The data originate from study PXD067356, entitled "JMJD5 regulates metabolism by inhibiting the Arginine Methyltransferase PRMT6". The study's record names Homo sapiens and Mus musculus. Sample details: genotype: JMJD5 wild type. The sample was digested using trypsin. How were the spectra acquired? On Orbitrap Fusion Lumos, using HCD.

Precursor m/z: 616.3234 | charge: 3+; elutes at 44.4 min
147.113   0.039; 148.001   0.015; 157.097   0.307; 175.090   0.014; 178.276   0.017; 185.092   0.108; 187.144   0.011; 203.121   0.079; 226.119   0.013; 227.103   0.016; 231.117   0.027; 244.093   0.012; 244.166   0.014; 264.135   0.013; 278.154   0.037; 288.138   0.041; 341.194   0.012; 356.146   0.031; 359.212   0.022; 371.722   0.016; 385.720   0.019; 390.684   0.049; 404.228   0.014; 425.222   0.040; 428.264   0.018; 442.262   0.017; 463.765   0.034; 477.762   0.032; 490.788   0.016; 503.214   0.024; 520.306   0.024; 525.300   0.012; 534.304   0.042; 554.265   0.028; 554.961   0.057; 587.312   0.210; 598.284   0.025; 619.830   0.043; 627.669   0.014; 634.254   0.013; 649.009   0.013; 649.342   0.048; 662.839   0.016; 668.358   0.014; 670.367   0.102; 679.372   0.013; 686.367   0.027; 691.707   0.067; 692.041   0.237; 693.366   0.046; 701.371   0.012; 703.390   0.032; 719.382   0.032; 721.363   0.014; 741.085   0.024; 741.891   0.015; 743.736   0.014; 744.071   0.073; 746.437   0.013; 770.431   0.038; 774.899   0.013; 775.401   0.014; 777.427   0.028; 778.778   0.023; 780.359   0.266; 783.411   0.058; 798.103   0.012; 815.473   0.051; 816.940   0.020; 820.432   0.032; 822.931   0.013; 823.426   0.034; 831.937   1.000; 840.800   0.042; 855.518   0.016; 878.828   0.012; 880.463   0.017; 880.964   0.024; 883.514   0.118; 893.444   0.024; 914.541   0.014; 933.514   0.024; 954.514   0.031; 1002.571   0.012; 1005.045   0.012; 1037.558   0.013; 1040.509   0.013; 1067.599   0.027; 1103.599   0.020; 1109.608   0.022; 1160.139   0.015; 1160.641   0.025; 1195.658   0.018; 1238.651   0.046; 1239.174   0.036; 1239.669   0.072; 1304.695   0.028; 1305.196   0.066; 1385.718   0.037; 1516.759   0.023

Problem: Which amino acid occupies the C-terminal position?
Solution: Lysine, symbol K.

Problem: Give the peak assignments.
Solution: 147.113 [y1+]; 157.097 [a2+]; 185.092 [b2+]; 226.119 [internal PQ]; 227.103 [internal PE]; 264.135 [b3-H2O+]; 278.154 [y2+]; 356.146 [internal PEE]; 390.684 [y6++]; 404.228 [b7++]; 425.222 [y3+]; 477.762 [b8++]; 503.214 [internal PEEF]; 525.300 [b9-H2O++]; 534.304 [b9++]; 554.265 [y4+]; 554.961 [y13+++]; 587.312 [y14+++]; 634.254 [internal PEEFM]; 662.839 [y10++]; 719.382 [y11++]; 770.431 [internal PQLRQF]; 774.899 [y12-NH3++]; 775.401 [y12-NH3++ isotope]; 780.359 [y6+]; 783.411 [y12++]; 822.931 [y13-H2O++]; 823.426 [y13-NH3++]; 831.937 [y13++]; 880.463 [y14++]; 880.964 [y14++ isotope]; 893.444 [y7+]; 954.514 [b8+]; 1040.509 [y8+]; 1067.599 [b9+]

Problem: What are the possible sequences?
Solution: SPPQLRQFLPEEFMK, very high